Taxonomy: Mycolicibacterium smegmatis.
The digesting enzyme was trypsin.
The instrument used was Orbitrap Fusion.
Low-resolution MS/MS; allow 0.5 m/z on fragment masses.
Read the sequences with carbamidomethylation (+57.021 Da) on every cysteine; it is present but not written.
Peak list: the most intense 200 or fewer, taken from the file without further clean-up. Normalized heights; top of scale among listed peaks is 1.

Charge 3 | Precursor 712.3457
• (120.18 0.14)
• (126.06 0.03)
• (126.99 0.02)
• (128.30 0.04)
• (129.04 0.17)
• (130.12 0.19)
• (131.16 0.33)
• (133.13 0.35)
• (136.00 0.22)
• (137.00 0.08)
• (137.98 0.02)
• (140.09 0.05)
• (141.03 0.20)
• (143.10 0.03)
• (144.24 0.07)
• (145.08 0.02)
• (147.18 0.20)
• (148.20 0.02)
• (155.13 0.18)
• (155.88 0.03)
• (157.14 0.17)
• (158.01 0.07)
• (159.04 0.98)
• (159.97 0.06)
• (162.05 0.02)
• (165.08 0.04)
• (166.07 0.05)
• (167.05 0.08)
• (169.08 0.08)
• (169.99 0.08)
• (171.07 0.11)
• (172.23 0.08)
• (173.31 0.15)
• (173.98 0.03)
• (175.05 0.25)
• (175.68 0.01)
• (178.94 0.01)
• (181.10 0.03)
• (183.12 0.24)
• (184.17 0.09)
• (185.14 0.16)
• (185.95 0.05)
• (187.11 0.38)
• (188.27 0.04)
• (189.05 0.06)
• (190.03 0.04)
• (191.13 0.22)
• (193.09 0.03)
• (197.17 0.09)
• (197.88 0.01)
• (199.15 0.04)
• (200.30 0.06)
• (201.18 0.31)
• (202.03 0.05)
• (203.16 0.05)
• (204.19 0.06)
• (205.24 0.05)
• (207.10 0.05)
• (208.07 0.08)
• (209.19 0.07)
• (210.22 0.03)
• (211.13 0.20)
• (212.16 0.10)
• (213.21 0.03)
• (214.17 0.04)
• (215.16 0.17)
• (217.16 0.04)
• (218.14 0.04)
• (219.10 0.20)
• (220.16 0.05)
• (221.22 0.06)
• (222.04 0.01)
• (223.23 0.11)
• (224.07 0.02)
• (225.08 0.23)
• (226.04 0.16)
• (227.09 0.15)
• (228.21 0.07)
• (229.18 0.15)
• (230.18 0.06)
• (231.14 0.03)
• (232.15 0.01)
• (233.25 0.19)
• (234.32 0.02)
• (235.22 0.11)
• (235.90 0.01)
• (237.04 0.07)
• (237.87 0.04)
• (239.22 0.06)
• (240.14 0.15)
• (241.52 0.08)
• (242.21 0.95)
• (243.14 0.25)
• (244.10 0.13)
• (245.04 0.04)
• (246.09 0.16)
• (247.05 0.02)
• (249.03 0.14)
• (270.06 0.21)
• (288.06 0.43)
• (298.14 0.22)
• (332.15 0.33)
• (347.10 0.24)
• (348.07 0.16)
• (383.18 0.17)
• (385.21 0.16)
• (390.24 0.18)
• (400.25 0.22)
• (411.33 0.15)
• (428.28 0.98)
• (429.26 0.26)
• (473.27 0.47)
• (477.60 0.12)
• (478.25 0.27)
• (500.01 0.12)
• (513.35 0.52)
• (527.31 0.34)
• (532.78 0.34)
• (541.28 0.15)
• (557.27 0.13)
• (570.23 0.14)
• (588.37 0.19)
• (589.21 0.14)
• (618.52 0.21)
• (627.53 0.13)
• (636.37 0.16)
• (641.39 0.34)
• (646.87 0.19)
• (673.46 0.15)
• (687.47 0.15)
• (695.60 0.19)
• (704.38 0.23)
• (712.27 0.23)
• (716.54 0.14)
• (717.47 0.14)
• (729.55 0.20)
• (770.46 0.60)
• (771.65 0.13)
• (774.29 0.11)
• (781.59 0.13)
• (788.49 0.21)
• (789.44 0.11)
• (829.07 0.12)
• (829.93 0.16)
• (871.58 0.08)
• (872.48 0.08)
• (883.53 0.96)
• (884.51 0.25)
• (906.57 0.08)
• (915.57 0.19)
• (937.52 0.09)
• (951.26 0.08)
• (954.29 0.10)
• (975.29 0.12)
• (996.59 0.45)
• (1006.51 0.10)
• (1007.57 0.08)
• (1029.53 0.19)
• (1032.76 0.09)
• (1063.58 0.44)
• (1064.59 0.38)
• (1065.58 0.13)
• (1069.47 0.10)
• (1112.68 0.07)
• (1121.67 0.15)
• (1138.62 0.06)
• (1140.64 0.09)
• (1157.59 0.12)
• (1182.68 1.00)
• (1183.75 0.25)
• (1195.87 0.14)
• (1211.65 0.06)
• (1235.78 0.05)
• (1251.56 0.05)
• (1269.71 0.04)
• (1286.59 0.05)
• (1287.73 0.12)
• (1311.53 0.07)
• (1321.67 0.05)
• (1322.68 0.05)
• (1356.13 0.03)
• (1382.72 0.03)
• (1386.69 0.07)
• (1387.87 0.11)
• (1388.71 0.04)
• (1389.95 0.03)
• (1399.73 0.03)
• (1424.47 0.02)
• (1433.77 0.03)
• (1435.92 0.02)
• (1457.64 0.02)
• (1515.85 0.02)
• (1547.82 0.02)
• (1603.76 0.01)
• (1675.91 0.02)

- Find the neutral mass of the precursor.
  In daltons, 2134.015, from (m/z − 1.00728) × 3.

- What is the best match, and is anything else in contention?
  ADCLEFIEQNWTDIRPK, 99%

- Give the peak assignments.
  Imm-W = 159.04; y4+ = 513.35; b2+ = 187.11; b3+ = 347.10; y3+ = 400.25; y1+ = 147.18; y6+ = 729.55; y7+ = 915.57; y8+ = 1029.53; y1-NH3+ = 130.12; y1-H2O+ = 129.04; Imm-F = 120.18; y9+ = 1157.59; y15++ = 975.29; y12++ = 774.29; y16++ = 1032.76; b2-H2O+ = 169.08; y10+ = 1286.59; y11+ = 1399.73; y13+ = 1675.91

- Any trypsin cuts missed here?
  Count: 0.

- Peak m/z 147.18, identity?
  The annotation at m/z 147.18 is y1+, which stands for the last residue (K), charge 1+.

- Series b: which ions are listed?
  b2 and b3.